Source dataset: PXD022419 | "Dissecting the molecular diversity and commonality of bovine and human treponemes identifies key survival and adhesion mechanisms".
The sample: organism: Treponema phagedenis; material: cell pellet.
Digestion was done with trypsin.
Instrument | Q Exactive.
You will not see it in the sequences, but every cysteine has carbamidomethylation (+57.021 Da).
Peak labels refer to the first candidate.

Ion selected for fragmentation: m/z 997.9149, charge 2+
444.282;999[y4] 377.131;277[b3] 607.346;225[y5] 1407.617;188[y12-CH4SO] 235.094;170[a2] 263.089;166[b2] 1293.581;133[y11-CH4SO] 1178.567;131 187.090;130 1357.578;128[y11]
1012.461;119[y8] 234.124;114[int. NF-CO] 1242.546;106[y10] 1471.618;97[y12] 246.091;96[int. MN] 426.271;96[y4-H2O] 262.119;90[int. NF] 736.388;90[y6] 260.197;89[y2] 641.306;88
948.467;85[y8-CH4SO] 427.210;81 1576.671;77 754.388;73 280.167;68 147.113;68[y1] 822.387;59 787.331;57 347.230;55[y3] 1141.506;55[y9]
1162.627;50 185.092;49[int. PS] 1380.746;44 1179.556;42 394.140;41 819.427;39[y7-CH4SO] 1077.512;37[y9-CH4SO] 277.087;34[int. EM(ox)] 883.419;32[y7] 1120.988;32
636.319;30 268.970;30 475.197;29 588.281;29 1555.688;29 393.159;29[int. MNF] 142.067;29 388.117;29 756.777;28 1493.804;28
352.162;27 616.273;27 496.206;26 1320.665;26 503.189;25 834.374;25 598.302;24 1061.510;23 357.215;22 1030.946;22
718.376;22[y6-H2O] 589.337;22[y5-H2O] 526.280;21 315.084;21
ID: MMNFNDTEEM(ox)EYPSLK
Probability: 0.99
Next best: n/a
PTMs: oxidation on M10 | Monoisotopic mass: 1993.8108 Da | Explained intensity: 71% | Backbone bonds with an ion: 14 of 15 | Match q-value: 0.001 | Observed mass: 1993.815 Da | Termini: one end was not made by the enzyme